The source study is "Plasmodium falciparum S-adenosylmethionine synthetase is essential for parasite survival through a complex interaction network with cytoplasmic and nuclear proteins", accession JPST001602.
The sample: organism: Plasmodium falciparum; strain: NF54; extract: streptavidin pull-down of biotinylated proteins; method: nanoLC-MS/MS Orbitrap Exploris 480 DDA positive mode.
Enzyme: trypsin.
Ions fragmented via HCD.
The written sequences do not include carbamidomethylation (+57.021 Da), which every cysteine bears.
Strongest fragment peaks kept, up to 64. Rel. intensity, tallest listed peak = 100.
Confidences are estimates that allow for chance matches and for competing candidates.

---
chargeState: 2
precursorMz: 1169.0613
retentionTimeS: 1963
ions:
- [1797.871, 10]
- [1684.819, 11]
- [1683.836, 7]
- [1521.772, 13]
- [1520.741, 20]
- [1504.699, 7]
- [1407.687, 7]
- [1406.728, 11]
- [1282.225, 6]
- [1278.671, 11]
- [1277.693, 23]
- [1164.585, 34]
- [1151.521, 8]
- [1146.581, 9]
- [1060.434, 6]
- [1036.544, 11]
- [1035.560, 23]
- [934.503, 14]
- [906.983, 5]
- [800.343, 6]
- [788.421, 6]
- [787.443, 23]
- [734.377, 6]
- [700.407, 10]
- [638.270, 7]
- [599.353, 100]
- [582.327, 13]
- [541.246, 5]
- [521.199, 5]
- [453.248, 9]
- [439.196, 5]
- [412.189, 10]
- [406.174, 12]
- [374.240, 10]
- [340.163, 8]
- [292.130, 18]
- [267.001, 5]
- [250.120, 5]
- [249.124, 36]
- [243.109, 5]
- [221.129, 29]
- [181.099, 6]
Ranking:
  TFYQNYNEIETFSTPQNLK: 0.99
Calculated monoisotopic mass: 2336.0961 Da; Error: +5.1 ppm; Share of listed intensity explained: 77%; Backbone bonds with an ion: 14 of 18; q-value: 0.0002; Neutral mass: 2336.108 Da; Order taken from the database: T1-F2, P15-Q16, N17-K19
Explained peaks: a2 at 221.129, int QN at 243.109, b2 at 249.124, int YQ at 292.130, int PQN at 340.163, y3 at 374.240, int YQN at 406.174, b3 at 412.189, int PQNL at 453.248, int NYNE at 521.199, y5-NH3 at 582.327, y5 at 599.353, y6 at 700.407, y7 at 787.443, y8 at 934.503, y9 at 1035.560, b8 at 1060.434, y10-H2O at 1146.581, y10 at 1164.585, y11 at 1277.693, y12 at 1406.728, y13 at 1520.741, y14 at 1683.836, y15 at 1797.871